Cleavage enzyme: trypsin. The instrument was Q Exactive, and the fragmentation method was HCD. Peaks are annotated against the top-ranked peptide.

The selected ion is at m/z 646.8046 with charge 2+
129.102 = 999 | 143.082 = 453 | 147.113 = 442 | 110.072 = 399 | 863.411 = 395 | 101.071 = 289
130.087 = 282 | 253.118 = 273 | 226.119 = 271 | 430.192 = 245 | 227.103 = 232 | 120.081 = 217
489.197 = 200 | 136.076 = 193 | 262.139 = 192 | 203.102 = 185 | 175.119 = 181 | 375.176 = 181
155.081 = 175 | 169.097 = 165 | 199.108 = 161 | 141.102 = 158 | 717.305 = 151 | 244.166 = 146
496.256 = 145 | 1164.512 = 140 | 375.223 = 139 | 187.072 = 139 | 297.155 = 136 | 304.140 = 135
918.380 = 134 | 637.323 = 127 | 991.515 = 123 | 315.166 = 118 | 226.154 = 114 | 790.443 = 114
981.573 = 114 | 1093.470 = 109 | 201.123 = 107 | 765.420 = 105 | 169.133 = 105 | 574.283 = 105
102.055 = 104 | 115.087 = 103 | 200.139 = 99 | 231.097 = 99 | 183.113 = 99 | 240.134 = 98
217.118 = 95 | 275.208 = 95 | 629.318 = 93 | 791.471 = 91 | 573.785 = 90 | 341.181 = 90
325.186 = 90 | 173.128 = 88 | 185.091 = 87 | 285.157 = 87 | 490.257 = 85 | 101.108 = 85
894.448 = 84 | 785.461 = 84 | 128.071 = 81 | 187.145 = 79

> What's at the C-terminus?
K, lysine.

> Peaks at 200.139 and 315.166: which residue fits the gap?
With a residue mass of 115.027, aspartate (D) matches the gap of 115.027.

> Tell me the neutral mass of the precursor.
Subtract 1.00728 from the m/z and multiply the result by 2: 1291.595 Da.

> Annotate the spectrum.
y1 147.11 | y2 262.14 | y3 375.22 | y4 490.26 | y5 637.32 | y7 863.41 | y9 1093.47 | y10 1164.51 | b2 200.14 | b3 315.17 | b4 430.19 | b8 918.38 | y1-H2O 129.10 | y1-NH3 130.09 | y6-NH3++ 375.18 | b2-NH3 183.11 | b3-H2O 297.16 | a1 101.11 | internal DPEF 489.20 | internal PEFDLD 717.31 | imm E 102.06 | imm F 120.08

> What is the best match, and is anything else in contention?
KADDPEFDLDK
Assignment confidence: near certain